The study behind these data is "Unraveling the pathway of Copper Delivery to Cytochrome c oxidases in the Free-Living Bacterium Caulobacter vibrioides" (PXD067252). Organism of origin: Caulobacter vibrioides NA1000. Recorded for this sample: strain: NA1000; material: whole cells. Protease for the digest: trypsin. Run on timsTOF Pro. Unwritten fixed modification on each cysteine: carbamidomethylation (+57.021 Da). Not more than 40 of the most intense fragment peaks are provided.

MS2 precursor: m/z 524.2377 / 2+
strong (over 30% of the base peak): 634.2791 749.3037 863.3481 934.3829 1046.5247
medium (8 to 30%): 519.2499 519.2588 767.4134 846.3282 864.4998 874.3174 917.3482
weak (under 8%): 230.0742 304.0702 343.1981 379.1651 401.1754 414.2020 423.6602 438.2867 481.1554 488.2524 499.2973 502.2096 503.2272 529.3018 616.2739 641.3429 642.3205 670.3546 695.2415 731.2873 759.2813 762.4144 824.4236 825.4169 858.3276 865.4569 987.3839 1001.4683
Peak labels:
- 401.18: y3-NH3
- 414.20: b4
- 423.66: y7-NH3^2
- 519.25: y4
- 616.27: y5-H2O
- 634.28: y5
- 731.29: y6-H2O
- 749.30: y6
- 846.33: y7-NH3
- 863.35: y7
- 917.35: y8-NH3
- 934.38: y8
Call: LANDDTQDR
How sure: 0.99
Modified residues: none
Calculated mass: 1046.4629 Da
Share of listed intensity explained: 59%
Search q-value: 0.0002
Protein's organism: Caulobacter vibrioides